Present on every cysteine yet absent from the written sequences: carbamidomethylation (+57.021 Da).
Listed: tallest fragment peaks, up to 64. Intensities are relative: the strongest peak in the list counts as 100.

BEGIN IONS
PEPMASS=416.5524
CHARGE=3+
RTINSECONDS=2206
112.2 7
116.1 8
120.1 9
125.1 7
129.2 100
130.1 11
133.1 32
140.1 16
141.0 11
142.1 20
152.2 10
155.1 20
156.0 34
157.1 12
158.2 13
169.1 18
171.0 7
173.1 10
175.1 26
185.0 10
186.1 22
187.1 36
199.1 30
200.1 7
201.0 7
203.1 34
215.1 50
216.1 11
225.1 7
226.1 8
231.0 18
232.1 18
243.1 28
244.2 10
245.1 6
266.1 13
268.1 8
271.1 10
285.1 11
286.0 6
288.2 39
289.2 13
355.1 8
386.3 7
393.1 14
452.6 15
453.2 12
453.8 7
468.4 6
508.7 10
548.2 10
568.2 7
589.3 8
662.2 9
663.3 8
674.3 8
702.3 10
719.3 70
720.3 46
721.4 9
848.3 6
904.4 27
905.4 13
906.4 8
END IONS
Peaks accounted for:
175.1  y1
187.1  a2
215.1  b2
288.2  y2
452.6  y8²⁺
548.2  y4
662.2  y5
702.3  y6-NH3
719.3  y6
904.4  y8
905.4  y8+i
Peptide call: LTEGKGNMELR, very strong, 99%
Mods: none; Chemical formula: C51H90N16O18S; Monoisotopic mass: 1246.6340 Da; Backbone bonds with an ion: 7 of 10; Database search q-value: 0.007; From protein: Apolipoprotein M (Apom, Q9Z1R3); Position in protein: 104-114; Species: Mus musculus; Precursor neutral mass: 1246.635 Da; Residues whose order the peaks leave open: L1-T2, G4-K5, M8-E9

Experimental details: The sample was obtained from Mus musculus. The protease here was trypsin. Low-resolution MS/MS; allow 0.5 m/z on fragment masses.